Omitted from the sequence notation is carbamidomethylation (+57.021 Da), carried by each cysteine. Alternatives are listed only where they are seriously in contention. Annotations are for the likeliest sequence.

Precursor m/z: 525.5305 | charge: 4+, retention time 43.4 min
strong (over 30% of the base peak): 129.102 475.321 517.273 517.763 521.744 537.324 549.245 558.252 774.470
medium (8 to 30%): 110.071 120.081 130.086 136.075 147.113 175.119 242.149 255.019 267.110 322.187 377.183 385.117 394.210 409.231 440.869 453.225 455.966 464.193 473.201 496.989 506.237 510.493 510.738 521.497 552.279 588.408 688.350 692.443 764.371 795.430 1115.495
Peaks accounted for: 129.102: y1-H2O, 475.321: y4, 558.252: b9²⁺, 774.470: y7, 549.245: b9-H2O²⁺, 473.201: b7²⁺, 464.193: b7-H2O²⁺, 120.081: imm F, 588.408: y5, 110.071: imm H, 147.113: y1, 267.110: b2, 1115.495: b9, 130.086: y1-NH3
Sequence: EHHEHFQIGPLGEISLKK 90%
Modifications: none
Monoisotopic mass: 2098.0960 Da
Precursor mass error: -1.5 ppm
Bond coverage: 7 of 17
Protein match: Protocadherin Fat 1 (FAT1, Q14517)
Species: Homo sapiens
Measured neutral mass: 2098.093 Da
Residues the ladder does not order: E1-H2, H3-Q7, I8-G9, P10-L11, G12-E13, S15-K17

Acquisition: The origin of the sample is Homo sapiens. For digestion, trypsin was used. Fragmentation was carried out by HCD.